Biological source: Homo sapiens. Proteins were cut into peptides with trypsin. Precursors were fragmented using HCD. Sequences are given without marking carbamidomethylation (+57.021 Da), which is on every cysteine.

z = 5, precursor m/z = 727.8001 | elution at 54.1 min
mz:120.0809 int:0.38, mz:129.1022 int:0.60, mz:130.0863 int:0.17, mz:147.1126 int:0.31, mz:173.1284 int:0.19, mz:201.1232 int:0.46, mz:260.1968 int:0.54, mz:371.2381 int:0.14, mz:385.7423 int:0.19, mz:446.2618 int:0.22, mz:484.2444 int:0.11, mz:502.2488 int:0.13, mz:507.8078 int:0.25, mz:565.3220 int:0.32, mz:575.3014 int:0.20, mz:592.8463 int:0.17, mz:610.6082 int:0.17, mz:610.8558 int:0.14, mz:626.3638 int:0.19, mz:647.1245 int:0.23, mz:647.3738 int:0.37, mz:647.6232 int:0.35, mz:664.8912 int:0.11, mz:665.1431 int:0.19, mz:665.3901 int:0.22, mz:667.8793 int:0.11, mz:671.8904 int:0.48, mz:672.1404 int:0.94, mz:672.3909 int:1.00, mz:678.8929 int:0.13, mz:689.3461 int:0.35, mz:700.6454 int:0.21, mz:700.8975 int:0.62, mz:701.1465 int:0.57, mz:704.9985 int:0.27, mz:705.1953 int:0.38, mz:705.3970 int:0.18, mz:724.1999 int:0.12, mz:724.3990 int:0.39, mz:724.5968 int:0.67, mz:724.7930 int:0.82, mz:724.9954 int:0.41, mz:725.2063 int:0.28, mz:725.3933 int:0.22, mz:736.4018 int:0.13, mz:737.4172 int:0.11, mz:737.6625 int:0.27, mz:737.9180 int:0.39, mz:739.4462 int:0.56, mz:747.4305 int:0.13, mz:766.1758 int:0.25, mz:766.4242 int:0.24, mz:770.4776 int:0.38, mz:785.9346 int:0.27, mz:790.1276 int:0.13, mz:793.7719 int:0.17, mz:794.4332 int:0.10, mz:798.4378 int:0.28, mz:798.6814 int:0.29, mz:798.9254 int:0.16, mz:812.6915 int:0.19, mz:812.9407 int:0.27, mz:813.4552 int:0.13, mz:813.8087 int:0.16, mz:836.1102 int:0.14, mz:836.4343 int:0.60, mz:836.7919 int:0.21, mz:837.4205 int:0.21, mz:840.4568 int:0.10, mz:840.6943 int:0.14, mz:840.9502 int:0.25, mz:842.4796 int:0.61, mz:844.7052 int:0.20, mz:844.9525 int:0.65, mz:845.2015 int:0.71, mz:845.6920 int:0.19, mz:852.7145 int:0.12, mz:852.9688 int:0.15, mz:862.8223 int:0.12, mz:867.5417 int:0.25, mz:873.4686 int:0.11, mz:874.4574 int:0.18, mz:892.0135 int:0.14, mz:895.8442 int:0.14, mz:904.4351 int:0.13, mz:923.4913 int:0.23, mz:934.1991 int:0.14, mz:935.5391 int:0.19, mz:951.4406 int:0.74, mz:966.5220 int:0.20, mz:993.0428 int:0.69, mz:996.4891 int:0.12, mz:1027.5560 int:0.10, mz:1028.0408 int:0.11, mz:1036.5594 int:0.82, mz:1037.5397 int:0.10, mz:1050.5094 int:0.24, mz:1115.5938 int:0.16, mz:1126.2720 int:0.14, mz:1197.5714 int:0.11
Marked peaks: 147.1126 (y1) | 260.1968 (y2) | 446.2618 (y4) | 575.3014 (y5) | 689.3461 (y6) | 951.4406 (y8) | 1050.5094 (y9) | 1197.5714 (y10) | 836.1102 (y21+++) | 874.4574 (y22+++) | 923.4913 (y23+++) | 626.3638 (b5) | 739.4462 (b6) | 867.5417 (b7) | 507.8078 (b8++) | 565.3220 (b9++) | 129.1022 (y1-H2O) | 130.0863 (y1-NH3) | 201.1232 (a2) | 724.1999 (prec-H2O^5) | 724.3990 (prec-NH3^5) | 120.0809 (imm F) | 724.5968 (prec-NH3^5 13C) | 724.7930 (prec-NH3^5 13C2) | 724.9954 (prec-NH3^5 13C3)
Candidate peptides:
#1 DLQRLLKFDQLNIQRTQKKAFVDFNEGEIK: 0.90
Calculated monoisotopic mass: 3633.9631 Da | Share of listed intensity explained: 31% | Cleavages seen: 13 of 29 | Neutral mass: 3633.964 Da | Residues the ladder does not order: D1-L5, Q10-A20, D23-F24, G27-E28